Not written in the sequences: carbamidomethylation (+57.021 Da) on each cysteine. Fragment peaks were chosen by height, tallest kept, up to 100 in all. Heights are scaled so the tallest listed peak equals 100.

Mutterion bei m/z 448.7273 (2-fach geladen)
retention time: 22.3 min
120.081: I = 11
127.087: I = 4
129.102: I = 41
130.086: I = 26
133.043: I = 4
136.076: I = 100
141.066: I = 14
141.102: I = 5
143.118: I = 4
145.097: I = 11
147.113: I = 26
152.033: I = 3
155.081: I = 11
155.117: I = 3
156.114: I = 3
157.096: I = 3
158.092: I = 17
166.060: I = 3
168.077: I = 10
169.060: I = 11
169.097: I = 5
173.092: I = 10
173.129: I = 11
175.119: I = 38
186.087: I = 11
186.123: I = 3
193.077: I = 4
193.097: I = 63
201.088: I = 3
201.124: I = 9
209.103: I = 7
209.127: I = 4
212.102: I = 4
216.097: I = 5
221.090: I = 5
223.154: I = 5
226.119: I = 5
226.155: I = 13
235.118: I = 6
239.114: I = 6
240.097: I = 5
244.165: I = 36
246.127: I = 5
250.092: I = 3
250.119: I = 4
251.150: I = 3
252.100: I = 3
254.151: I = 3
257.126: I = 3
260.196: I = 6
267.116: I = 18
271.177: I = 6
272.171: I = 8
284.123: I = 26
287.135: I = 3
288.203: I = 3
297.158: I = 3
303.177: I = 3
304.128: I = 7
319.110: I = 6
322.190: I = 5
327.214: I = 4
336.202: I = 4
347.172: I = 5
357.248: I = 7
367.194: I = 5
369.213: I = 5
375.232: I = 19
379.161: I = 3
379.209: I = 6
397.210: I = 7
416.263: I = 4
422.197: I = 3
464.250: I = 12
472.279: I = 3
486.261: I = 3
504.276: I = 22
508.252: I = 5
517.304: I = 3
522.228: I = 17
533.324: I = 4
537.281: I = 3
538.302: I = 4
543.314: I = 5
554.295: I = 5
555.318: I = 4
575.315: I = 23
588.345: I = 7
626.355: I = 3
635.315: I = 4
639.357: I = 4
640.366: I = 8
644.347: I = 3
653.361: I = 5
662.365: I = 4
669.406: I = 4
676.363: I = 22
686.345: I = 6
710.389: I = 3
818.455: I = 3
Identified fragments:
mz,ion
175.119,y1+ +R
288.203,y2+ +I
375.232,y3+ +S
504.276,y4+ +E
575.315,y5+ +A
676.363,y6+ +T
221.090,b2+ +GY
158.092,y1-NH3+
271.177,y2-NH3+
486.261,y4-H2O+
304.128,b3-H2O+
193.097,a2+
136.076,Y immonium
Sequence: GYTAESIR [99%]
Modified residues: none | Chemical formula: C38H61N11O14 | Theoretical neutral mass: 895.4399 Da | Precursor mass error: +0.1 ppm | Bonds covered: 6 of 7 | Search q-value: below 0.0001 | Protein's organism: Proteus mirabilis | Observed mass: 895.440 Da | Order not fixed by the main ion series: G1-Y2

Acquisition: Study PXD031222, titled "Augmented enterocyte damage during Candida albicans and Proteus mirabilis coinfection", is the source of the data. Species in the dataset: Candida albicans and Proteus mirabilis HI4320. Recorded for this sample: strain: HI4320; medium: KBM cell culture medium; treatment: none (unconditioned medium); time: 5 h. The digesting enzyme was trypsin. Instrument of acquisition: Q Exactive HF.